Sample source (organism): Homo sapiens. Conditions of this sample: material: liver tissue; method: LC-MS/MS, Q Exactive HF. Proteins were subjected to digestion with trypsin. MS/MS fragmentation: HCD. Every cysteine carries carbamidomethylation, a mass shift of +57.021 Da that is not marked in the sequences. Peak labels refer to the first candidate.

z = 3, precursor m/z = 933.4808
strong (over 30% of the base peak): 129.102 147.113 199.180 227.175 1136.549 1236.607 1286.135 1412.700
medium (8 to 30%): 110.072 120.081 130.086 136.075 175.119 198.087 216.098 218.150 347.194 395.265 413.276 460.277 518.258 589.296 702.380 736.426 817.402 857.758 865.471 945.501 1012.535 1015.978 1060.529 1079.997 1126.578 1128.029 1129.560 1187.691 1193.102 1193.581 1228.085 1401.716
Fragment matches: {"y1 +K": 147.11, "y2 +A": 218.15, "y5 +GQD": 518.26, "y6 +A": 589.30, "y7 +L": 702.38, "y8 +D": 817.40, "y9 +K": 945.50, "y10 +D": 1060.53, "y19 2+": 1015.98, "y20 2+ +Q": 1080.00, "y21 2+ +L": 1136.55, "y22 2+ +L": 1193.10, "y23 2+ +S": 1236.61, "y24 2+ +V": 1286.14, "y24 3+": 857.76, "b2 +IL": 227.18, "b4 +VS": 413.28, "y1-H2O": 129.10, "y1-NH3": 130.09, "y21-NH3 2+": 1128.03, "y23-NH3 2+": 1228.09, "b4-H2O": 395.27, "a2": 199.18}
Proposed peptide: ILVSLLQANRNEGDDVDKDLAGQDAK isolated at M+1, probable
Formula: C117H197N35O44 | Monoisotopic mass: 2796.4254 Da | Protein's organism: Homo sapiens | Measured neutral mass: 2797.421 Da (M+1 peak) | Order not fixed by the main ion series: A8-V16, G22-D24